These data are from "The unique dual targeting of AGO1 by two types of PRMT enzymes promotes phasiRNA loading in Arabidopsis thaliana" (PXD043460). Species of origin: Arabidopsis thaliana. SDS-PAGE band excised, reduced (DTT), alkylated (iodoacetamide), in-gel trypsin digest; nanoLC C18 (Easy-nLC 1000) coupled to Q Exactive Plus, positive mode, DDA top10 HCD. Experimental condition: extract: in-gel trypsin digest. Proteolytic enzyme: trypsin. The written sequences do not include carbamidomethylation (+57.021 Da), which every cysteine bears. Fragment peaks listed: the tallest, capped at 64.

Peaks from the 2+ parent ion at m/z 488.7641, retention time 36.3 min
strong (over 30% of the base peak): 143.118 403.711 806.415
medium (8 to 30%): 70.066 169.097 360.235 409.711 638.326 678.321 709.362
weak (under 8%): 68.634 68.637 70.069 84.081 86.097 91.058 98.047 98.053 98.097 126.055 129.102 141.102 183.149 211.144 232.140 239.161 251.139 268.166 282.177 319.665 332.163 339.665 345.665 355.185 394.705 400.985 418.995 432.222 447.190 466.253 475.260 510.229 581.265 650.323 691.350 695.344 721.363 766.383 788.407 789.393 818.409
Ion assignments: nothing assigned
Call: unidentified